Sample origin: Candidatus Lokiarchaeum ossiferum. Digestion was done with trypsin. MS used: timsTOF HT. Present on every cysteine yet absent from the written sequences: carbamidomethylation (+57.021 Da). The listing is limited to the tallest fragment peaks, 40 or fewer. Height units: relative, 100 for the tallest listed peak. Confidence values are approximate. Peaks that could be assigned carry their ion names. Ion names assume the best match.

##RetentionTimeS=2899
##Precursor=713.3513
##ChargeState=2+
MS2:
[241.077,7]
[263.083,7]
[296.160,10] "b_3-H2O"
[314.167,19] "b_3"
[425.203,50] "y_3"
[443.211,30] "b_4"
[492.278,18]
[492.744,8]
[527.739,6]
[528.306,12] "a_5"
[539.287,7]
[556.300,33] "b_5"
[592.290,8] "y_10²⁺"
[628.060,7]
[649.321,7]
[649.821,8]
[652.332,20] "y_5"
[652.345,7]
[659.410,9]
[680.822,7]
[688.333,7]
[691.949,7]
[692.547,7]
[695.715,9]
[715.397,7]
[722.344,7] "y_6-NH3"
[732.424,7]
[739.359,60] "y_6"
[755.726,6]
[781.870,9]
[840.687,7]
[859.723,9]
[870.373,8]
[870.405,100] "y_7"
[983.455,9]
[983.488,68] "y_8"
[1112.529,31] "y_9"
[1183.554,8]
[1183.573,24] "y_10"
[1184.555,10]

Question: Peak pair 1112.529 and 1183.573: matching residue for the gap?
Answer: That is a gap of 71.044, so it matches alanine (A) (residue mass 71.037).

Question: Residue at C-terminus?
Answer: Lysine, written K.

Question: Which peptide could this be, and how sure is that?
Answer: ELAEIMSNLDYK (very strong, 99%)

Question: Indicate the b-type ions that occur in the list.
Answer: b3, b4 and b5.

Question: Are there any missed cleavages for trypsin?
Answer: No, none.

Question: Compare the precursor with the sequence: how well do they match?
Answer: With a calculated m/z of 713.3501, the error comes to +1.6 ppm.

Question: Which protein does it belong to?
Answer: Cyclodeaminase/cyclohydrolase domain-containing protein (NEF87_002880, A0ABY6HT52), residues 187 to 198.